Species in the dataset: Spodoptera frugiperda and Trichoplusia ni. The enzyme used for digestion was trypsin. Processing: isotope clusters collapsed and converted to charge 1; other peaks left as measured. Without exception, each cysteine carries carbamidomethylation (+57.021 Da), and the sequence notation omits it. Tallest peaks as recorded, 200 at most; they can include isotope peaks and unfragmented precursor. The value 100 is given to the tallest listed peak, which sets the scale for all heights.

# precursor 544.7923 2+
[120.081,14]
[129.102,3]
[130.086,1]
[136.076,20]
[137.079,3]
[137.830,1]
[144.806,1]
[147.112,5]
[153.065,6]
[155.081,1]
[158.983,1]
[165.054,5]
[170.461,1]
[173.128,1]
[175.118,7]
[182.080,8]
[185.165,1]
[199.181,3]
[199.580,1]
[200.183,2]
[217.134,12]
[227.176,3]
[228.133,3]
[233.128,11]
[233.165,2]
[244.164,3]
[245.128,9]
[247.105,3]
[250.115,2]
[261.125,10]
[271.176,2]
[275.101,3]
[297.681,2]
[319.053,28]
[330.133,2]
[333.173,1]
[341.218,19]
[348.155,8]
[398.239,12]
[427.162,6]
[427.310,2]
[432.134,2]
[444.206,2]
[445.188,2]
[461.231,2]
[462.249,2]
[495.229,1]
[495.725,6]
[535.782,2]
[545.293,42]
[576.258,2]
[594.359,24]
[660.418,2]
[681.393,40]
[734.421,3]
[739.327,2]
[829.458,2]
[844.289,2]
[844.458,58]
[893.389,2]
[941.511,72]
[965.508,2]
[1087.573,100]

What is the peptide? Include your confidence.
FPYSPVGPPK (near certain, 99%)

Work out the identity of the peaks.
120.081,F immonium
129.102,y1-H2O
130.086,y1-NH3
136.076,Y immonium
137.079,Y immonium iso1
147.112,y1
155.081,internal-GP
217.134,a2
233.128,internal-PY-CO
244.164,y2
245.128,b2
261.125,internal-PY
297.681,y6++
341.218,y3
348.155,internal-PYS
398.239,y4
462.249,y9-H2O++
495.229,b4
535.782,prec-H2O++
594.359,y6
681.393,y7
844.458,y8
941.511,y9

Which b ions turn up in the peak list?
b2 and b4.

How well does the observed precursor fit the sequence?
A theoretical m/z of 544.7924 puts the error at -0.2 ppm.